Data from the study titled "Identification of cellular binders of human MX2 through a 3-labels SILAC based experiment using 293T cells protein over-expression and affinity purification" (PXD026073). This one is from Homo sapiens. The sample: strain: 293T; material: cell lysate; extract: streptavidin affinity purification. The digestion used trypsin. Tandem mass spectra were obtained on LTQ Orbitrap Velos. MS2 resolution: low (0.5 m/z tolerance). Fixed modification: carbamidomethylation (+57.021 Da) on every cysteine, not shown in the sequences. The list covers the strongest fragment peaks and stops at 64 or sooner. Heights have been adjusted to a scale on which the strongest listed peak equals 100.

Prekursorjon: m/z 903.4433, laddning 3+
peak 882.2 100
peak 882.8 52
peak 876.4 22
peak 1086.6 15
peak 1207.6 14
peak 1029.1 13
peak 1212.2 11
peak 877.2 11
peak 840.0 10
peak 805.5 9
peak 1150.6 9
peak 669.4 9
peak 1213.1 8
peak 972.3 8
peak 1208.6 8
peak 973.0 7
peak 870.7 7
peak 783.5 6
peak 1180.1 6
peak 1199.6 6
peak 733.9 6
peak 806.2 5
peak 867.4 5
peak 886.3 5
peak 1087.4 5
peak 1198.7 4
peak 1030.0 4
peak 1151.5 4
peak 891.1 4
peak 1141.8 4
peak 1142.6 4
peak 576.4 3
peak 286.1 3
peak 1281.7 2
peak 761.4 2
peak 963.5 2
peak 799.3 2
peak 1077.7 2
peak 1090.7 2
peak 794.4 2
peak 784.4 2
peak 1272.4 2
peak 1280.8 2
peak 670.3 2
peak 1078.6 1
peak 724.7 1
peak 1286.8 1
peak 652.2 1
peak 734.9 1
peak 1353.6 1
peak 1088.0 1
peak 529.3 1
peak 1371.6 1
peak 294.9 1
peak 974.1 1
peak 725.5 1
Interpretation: M[+15.9949]FNQDIEK[+8.0142]LVEGEEVVR[+10.0083]ENETR[+10.0083]
Reliability: almost certain, 99%
Mods: oxidation on M1, a heavy SILAC label on K8, a heavy SILAC label on R17 and a heavy SILAC label on R22 | Chemical formula: C94[13C]18H182N22[15N]10O42S | Calculated monoisotopic mass: 2707.3117 Da | Precursor mass error: -1.4 ppm | Matched intensity: 38% | From protein: Interferon-induced GTP-binding protein Mx2 (MX2, P20592) | Position in protein: 428-449 | Taxon: Homo sapiens | Stretches of unproven order: M1-F2, E7-K8, G12-E13, E14-E20, T21-R22
Fragment annotation:
peak 882.2 100 n/a
peak 882.8 52 n/a
peak 876.4 22 b7-H2O
peak 1086.6 15 y18++
peak 1207.6 14 y20++
peak 1029.1 13 y17++
peak 1212.2 11 b20++
peak 877.2 11 b7-H2O M+1
peak 840.0 10 y14++
peak 805.5 9 y20+++
peak 1150.6 9 y19++
peak 669.4 9 y11++
peak 1213.1 8 n/a
peak 972.3 8 y16++
peak 1208.6 8 n/a
peak 973.0 7 n/a
peak 870.7 7 n/a
peak 783.5 6 y13++
peak 1180.1 6 n/a
peak 1199.6 6 n/a
peak 733.9 6 y12++
peak 806.2 5 n/a
peak 867.4 5 n/a
peak 886.3 5 n/a
peak 1087.4 5 n/a
peak 1198.7 4 y20-H2O++
peak 1030.0 4 n/a
peak 1151.5 4 n/a
peak 891.1 4 n/a
peak 1141.8 4 y19-H2O++
peak 1142.6 4 n/a
peak 576.4 3 y9++
peak 286.1 3 y2
peak 1281.7 2 n/a
peak 761.4 2 n/a
peak 963.5 2 y16-H2O++
peak 799.3 2 n/a
peak 1077.7 2 n/a
peak 1090.7 2 n/a
peak 794.4 2 n/a
peak 784.4 2 n/a
peak 1272.4 2 n/a
peak 1280.8 2 n/a
peak 670.3 2 n/a
peak 1078.6 1 n/a
peak 724.7 1 n/a
peak 1286.8 1 n/a
peak 652.2 1 n/a
peak 734.9 1 n/a
peak 1353.6 1 n/a
peak 1088.0 1 n/a
peak 529.3 1 n/a
peak 1371.6 1 n/a
peak 294.9 1 n/a
peak 974.1 1 n/a
peak 725.5 1 n/a